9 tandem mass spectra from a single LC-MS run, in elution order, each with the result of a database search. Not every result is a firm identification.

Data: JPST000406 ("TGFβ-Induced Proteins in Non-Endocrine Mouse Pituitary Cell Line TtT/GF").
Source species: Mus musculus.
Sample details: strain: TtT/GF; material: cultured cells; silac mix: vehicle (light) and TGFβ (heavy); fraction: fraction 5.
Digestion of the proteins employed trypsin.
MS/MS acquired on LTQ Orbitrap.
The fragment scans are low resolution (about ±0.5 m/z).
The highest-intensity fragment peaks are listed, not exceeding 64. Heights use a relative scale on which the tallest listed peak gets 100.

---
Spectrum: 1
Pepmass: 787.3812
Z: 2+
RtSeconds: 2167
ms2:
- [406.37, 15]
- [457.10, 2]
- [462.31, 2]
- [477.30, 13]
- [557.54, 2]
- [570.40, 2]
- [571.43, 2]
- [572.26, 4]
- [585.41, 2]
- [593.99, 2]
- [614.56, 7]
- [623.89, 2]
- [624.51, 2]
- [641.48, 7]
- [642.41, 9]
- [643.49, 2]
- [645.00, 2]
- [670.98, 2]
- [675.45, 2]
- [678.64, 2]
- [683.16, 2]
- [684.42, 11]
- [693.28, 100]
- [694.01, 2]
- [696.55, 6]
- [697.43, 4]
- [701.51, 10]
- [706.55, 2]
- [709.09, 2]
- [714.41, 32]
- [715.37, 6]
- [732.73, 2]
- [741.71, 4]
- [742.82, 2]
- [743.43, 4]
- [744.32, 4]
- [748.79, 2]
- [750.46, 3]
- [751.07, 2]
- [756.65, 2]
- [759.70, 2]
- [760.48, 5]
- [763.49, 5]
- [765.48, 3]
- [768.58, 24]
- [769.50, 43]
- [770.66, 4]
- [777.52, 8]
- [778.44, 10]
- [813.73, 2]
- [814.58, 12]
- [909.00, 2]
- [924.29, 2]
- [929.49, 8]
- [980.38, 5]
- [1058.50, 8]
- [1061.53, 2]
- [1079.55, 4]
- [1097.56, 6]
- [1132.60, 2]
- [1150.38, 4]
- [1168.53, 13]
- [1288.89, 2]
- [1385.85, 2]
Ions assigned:
- 406.37: y3
- 477.30: y4
- 614.56: y5
- 684.42: y6-17 or y12-18^2+
- 693.28: y12^2+
- 701.51: y6
- 760.48: b7
- 778.44: precursor-18^2+
- 814.58: y7
- 929.49: y8
- 1058.50: y9
- 1079.55: b10-18
- 1097.56: b10
- 1168.53: b11
- 1385.85: y12
Candidate sequences:
1. STPTEEDLSHAPQR[Label:13C(6)] (prob. 0.99)
Share of listed intensity explained: 49% | Cleavages seen: 8 of 13 | Stretches of unproven order: S1-T2, P3-E5, P12-R14

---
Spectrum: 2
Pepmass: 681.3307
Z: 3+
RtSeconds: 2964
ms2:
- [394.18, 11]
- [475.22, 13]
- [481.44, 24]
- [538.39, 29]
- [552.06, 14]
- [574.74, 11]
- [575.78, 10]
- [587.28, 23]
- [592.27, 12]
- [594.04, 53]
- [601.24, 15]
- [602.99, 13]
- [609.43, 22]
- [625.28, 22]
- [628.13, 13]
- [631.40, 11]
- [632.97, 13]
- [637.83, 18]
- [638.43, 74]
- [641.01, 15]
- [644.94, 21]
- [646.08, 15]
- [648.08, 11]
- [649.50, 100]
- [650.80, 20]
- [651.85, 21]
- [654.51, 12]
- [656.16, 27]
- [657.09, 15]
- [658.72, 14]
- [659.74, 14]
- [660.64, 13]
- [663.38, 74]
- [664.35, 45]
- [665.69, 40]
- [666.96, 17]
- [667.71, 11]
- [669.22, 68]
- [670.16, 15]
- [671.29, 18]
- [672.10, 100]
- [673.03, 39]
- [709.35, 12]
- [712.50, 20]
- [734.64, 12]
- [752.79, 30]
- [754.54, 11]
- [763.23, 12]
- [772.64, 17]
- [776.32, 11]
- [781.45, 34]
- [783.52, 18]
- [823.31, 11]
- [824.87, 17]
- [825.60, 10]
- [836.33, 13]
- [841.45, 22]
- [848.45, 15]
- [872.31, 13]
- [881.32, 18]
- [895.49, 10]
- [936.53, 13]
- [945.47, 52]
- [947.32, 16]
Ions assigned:
- 481.44: y4
- 538.39: y5
- 552.06: b11^2+
- 665.69: b13^2+
- 709.35: b14^2+
- 712.50: y7
- 781.45: b16^2+
- 824.87: b17^2+
- 841.45: y8
- 945.47: b19^2+
Candidate sequences:
1. GHAYSVTGAEEVESSGSLQK[Label:13C(6)] (prob. 0.99)
Share of listed intensity explained: 17% | Cleavages seen: 8 of 19 | Stretches of unproven order: G1-E11, L18-Q19

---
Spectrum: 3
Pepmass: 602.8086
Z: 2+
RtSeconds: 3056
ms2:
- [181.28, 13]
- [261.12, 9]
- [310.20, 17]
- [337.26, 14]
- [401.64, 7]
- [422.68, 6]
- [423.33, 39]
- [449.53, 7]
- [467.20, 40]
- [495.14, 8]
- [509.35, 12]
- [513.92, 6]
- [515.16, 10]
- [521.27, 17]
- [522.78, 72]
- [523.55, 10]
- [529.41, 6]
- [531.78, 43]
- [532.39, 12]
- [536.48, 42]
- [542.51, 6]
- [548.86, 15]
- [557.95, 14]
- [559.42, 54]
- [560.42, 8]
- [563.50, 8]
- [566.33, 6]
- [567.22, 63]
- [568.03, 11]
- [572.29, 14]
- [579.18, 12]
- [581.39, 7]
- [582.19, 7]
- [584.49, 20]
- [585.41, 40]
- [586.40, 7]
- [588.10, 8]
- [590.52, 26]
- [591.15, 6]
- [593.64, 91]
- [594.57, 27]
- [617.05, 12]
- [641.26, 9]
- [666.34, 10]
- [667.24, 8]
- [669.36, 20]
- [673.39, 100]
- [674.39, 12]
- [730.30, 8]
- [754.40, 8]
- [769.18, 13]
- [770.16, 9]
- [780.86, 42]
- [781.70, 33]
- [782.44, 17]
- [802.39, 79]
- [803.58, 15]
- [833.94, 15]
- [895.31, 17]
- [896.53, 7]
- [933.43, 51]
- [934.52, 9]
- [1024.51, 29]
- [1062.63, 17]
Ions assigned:
- 181.28: y1
- 310.20: y2
- 337.26: y5^2+
- 401.64: y6^2+
- 423.33: y3
- 467.20: y7^2+
- 531.78: y8^2+
- 536.48: y4
- 567.22: y9^2+
- 593.64: precursor-18^2+
- 669.36: b6
- 673.39: y5
- 674.39: y5 M+1
- 754.40: a7
- 782.44: b7
- 802.39: y6
- 803.58: y6 M+1
- 895.31: b8
- 933.43: y7
- 934.52: y7 M+1
- 1024.51: b9
- 1062.63: y8
Candidate sequences:
1. AAEMEHLLER[Label:13C(6)] (prob. 0.99)
Share of listed intensity explained: 54% | Cleavages seen: 9 of 9 | Stretches of unproven order: none

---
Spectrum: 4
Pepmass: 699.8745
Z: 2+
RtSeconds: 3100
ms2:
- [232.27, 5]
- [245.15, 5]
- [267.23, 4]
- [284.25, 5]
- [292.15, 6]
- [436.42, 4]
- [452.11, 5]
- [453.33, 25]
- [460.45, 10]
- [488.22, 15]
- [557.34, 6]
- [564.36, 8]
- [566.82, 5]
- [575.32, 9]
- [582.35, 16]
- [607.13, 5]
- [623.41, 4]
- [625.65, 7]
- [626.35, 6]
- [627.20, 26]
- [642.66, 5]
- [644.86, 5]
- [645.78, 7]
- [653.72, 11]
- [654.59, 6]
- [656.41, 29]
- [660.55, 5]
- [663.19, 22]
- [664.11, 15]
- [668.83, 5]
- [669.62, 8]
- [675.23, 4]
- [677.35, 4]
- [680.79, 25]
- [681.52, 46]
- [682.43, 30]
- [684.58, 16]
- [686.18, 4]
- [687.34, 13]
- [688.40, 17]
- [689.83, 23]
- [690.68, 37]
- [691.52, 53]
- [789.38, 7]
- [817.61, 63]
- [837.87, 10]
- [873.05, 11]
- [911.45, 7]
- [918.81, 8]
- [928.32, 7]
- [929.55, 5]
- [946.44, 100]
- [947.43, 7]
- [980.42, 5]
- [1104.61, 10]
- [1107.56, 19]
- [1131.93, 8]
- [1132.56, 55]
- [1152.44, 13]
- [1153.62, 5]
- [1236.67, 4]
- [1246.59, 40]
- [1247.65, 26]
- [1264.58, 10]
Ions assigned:
- 267.23: y2
- 292.15: b2
- 453.33: y3
- 488.22: b4
- 557.34: b5-18
- 564.36: y4-18
- 566.82: b9^2+
- 575.32: b5
- 582.35: y4
- 688.40: b6
- 690.68: precursor-18^2+
- 789.38: a7
- 817.61: b7
- 911.45: y7
- 946.44: b8
- 947.43: b8 M+1
- 1104.61: a9
- 1107.56: y9
- 1132.56: b9
- 1236.67: y10
- 1246.59: b10
- 1247.65: b10 M+1
Candidate sequences:
1. R[Label:13C(6)]EPVSLEEWNK[Label:13C(6)] (prob. 0.99)
Share of listed intensity explained: 49% | Cleavages seen: 9 of 10 | Stretches of unproven order: P3-V4

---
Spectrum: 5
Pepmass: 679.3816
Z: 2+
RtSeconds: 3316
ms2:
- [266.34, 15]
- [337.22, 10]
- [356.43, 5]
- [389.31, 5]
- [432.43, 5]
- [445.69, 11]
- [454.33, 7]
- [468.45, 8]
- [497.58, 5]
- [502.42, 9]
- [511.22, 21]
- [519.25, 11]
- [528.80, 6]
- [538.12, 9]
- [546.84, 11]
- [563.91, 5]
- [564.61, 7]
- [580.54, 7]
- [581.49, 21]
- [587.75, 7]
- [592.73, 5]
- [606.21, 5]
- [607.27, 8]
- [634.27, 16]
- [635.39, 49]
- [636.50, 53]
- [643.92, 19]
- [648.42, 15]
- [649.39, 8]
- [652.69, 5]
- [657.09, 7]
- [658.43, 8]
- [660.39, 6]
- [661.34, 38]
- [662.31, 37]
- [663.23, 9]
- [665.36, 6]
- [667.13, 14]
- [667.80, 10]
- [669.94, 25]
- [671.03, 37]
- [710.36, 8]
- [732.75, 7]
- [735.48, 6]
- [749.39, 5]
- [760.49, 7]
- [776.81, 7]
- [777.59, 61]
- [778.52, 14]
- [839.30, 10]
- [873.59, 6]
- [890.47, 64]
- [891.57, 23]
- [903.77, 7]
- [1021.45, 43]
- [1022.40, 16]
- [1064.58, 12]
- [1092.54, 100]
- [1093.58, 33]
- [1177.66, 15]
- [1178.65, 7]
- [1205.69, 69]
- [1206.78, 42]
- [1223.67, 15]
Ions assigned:
- 266.34: y2
- 337.22: y3
- 468.45: y4
- 502.42: b4-17
- 519.25: b4
- 546.84: b9^2+
- 581.49: y5
- 648.42: b5
- 710.36: y6
- 749.39: a6
- 760.49: b6-17
- 777.59: b6
- 778.52: b6 M+1
- 839.30: y7
- 873.59: b7-17
- 890.47: b7
- 891.57: b7 M+1
- 1021.45: b8
- 1022.40: b8 M+1
- 1064.58: a9
- 1092.54: b9
- 1093.58: b9 M+1
- 1177.66: y10-18 or a10
- 1205.69: b10
- 1206.78: b10 M+1
Candidate sequences:
1. R[Label:13C(6)]QVEEEIMALK[Label:13C(6)] (prob. 0.99)
Share of listed intensity explained: 55% | Cleavages seen: 7 of 10 | Stretches of unproven order: R1-E4

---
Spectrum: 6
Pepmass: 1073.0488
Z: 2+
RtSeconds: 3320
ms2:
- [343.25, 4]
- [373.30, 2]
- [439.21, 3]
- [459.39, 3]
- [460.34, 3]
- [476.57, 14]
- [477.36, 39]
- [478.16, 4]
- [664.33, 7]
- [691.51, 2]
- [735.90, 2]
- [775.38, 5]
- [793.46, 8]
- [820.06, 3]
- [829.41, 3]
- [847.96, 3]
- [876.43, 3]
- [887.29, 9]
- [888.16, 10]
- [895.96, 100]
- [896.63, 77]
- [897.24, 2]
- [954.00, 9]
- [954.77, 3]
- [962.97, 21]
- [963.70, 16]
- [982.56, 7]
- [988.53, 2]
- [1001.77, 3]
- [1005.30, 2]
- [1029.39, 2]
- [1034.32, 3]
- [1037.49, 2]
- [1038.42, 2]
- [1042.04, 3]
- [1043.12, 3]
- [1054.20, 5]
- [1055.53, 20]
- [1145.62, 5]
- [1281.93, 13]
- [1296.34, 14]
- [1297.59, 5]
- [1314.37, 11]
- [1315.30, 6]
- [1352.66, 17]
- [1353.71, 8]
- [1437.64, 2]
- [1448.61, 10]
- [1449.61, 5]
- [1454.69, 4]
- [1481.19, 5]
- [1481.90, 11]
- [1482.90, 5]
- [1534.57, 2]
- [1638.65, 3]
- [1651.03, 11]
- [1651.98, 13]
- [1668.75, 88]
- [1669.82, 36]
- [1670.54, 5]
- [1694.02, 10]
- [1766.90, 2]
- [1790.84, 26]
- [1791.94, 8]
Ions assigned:
- 459.39: y4-18
- 477.36: y4
- 478.16: y4 M+1
- 664.33: b6
- 691.51: y6
- 775.38: b7-18
- 793.46: b7
- 895.96: y16^2+
- 954.00: y17-18^2+
- 962.97: y17^2+
- 982.56: y8
- 1145.62: b11-18
- 1352.66: y12
- 1353.71: y12 M+1
- 1437.64: b13-17
- 1454.69: b13
- 1481.90: y13
- 1482.90: y13 M+1
- 1651.98: b15-17
- 1668.75: b15
- 1669.82: b15 M+1
- 1694.02: y15
- 1790.84: y16
- 1791.94: y16 M+1
Candidate sequences:
1. GYK[Label:13C(6)]PPDEGPSEYQTIPLNK[Label:13C(6)] (prob. 0.99)
Share of listed intensity explained: 60% | Cleavages seen: 8 of 18 | Stretches of unproven order: G1-Y2, P5-D6, G8-E11, Y12-Q13, T14-I15, P16-K19

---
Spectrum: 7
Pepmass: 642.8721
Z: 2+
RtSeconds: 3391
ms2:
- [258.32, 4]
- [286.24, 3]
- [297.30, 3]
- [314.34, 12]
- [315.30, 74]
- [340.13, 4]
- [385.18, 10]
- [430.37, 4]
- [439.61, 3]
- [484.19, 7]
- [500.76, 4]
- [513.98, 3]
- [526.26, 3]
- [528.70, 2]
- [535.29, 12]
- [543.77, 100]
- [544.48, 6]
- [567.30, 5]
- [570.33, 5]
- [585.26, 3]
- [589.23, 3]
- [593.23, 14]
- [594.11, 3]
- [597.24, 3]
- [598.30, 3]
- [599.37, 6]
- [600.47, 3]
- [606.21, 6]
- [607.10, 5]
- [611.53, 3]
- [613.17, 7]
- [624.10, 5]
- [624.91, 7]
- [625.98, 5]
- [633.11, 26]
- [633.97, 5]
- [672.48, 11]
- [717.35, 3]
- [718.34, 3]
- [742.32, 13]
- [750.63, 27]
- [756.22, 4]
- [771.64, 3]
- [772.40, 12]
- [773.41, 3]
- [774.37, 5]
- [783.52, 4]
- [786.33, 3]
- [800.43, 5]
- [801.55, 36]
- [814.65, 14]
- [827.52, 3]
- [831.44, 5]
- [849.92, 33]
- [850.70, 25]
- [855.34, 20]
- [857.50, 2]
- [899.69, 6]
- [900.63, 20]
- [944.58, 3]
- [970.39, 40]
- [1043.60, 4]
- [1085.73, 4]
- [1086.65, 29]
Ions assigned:
- 297.30: y2-18
- 315.30: y2
- 385.18: b3
- 430.37: y3
- 484.19: b4
- 526.26: y4-17
- 543.77: y8^2+
- 593.23: y9^2+
- 672.48: y5
- 742.32: b6
- 783.52: y6-18
- 801.55: y6
- 827.52: a7
- 855.34: b7
- 900.63: y7
- 970.39: b8
- 1086.65: y8
Candidate sequences:
1. VVWVEEIDK[Label:13C(6)]R[Label:13C(6)] (prob. 0.50)
2. VVWVEELDK[Label:13C(6)]R[Label:13C(6)] (prob. 0.50)
The I/L forms fit the peaks equally well.

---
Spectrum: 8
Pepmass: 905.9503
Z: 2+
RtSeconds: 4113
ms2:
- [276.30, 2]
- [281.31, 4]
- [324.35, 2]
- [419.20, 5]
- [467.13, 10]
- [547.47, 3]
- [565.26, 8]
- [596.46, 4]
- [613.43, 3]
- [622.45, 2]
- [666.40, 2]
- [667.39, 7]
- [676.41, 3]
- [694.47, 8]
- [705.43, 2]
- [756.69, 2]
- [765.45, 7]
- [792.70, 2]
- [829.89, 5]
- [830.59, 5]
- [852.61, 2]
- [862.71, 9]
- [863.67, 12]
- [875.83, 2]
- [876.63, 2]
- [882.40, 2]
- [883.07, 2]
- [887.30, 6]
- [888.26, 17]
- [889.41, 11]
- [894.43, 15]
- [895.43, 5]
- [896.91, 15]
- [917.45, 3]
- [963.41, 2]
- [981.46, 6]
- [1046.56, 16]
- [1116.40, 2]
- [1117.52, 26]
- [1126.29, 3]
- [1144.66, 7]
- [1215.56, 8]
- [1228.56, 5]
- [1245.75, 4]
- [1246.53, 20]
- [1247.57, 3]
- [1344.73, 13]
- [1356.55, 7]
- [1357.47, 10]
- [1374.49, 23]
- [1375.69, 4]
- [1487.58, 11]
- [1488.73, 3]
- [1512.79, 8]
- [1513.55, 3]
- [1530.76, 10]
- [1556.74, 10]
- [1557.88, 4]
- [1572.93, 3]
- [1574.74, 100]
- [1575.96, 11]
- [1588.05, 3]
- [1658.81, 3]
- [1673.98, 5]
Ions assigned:
- 281.31: y3
- 324.35: b3
- 419.20: b4-18
- 467.13: y5
- 547.47: b5-18
- 565.26: b5
- 596.46: y6
- 666.40: a6
- 667.39: y7
- 676.41: b6-18
- 694.47: b6
- 765.45: b7
- 830.59: y8
- 894.43: b8
- 895.43: b8 M+1
- 896.91: precursor-18^2+
- 917.45: y9
- 963.41: b9-18
- 981.46: b9
- 1046.56: y10
- 1117.52: y11
- 1144.66: b10
- 1215.56: b11
- 1228.56: y12-18
- 1246.53: y12
- 1247.57: y12 M+1
- 1344.73: b12
- 1356.55: y13-18
- 1357.47: y13-17
- 1374.49: y13
- 1375.69: y13 M+1
- 1487.58: y14
- 1488.73: y14 M+1
- 1512.79: b14-18
- 1530.76: b14
- 1556.74: y15-18
- 1574.74: y15
- 1658.81: b16
- 1673.98: y16
Candidate sequences:
1. HVSIQEAESYAESVGAK[Label:13C(6)] (prob. 0.99)
Share of listed intensity explained: 77% | Cleavages seen: 14 of 16 | Stretches of unproven order: S13-V14, G15-A16

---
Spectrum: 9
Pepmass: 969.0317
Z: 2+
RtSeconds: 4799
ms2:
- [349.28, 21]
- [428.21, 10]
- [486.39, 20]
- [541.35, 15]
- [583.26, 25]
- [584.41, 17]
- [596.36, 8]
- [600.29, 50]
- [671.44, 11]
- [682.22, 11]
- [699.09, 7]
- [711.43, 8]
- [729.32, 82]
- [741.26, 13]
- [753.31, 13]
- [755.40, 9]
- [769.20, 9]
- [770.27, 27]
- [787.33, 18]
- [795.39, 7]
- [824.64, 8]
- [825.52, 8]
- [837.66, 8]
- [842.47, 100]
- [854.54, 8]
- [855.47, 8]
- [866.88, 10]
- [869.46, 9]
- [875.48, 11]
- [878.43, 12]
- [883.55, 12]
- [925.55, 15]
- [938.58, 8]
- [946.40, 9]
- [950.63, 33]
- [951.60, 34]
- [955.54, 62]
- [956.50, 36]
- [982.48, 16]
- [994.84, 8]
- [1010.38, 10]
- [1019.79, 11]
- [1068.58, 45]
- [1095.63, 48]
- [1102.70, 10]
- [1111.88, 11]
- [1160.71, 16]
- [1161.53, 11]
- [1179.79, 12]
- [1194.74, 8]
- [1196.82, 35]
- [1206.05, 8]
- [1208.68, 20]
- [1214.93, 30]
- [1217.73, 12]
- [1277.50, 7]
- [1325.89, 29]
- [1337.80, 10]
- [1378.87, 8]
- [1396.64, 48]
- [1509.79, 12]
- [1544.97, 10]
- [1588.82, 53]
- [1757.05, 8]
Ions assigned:
- 349.28: y3
- 428.21: b4
- 486.39: y4
- 541.35: b5
- 583.26: y5-17
- 600.29: y5
- 699.09: y12^2+
- 711.43: y6-18
- 729.32: y6
- 741.26: b7
- 755.40: y13^2+
- 795.39: b14^2+
- 824.64: y7-18
- 825.52: y7-17
- 842.47: y7
- 869.46: b8
- 938.58: y8-17
- 955.54: y8
- 956.50: y8 M+1
- 982.48: b9
- 1068.58: y9
- 1095.63: b10
- 1196.82: y10
- 1208.68: b11
- 1337.80: b12
- 1396.64: y12
- 1509.79: y13
- 1588.82: b14
- 1757.05: b16
Candidate sequences:
1. AVQEIAEQLLLENHPAR[Label:13C(6)] (prob. 0.99)
Share of listed intensity explained: 63% | Cleavages seen: 11 of 16 | Stretches of unproven order: A1-E4, A6-E7, P15-A16